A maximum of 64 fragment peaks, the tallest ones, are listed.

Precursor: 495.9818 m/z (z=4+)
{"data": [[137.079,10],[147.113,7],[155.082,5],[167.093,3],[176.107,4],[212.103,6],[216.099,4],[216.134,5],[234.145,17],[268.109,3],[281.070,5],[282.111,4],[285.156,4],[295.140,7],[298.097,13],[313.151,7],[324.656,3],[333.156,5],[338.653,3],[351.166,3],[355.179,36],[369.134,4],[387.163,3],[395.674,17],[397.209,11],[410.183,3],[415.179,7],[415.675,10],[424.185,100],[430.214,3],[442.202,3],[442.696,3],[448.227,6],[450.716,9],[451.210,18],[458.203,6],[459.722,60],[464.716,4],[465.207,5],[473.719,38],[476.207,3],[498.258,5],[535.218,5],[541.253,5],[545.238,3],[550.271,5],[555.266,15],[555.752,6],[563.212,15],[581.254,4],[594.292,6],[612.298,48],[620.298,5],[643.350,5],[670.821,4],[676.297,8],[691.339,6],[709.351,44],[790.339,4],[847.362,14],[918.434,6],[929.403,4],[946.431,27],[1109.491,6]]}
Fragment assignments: 147.113 [y1 +K]; 234.145 [y2 +S]; 397.209 [y3 +Y]; 498.258 [y4 +T]; 612.298 [y6 +GG]; 709.351 [y7 +P]; 355.179 [y7^2+]; 298.097 [b2 +C(+57.02)H]; 369.134 [b3 +A]; 563.212 [b5 +GH]; 282.111 [b5^2+]; 676.297 [b6 +L]; 338.653 [b6^2+]; 790.339 [b7 +N]; 395.674 [b7^2+]; 847.362 [b8 +G]; 424.185 [b8^2+]; 946.431 [b9 +V]; 473.719 [b9^2+]; 1109.491 [b10 +Y]; 216.134 [y2-H2O]; 594.292 [y6-H2O]; 691.339 [y7-H2O]; 387.163 [b7-NH3^2+]; 415.179 [b8-H2O^2+]; 415.675 [b8-NH3^2+]; 929.403 [b9-NH3]; 464.716 [b9-H2O^2+]; 465.207 [b9-NH3^2+]; 535.218 [a5]; 918.434 [a9]; 155.082 [int. PG]; 212.103 [int. PGG]; 216.099 [int. GGT]; 285.156 [int. LNG]; 313.151 [int. PGGT]
Matches:
1) C(+57.02)HAGHLNGVYYPGGTYSK, probability 99%
Formula: C88H125N25O26S; Precursor error: +1.6 ppm; Explained intensity: 71%; Bond coverage: 14 of 17; Species: Sus scrofa; Neutral mass: 1979.898 Da

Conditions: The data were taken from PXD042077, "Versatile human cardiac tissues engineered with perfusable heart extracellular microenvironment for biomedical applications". Species sampled: Sus scrofa domesticus. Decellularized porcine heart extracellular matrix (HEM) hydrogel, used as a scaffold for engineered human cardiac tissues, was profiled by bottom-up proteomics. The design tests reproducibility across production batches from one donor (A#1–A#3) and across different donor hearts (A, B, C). Recorded for this sample: material: decellularized heart extracellular matrix hydrogel. The proteins had been digested by trypsin. How were the spectra acquired? On Q Exactive HF, using HCD.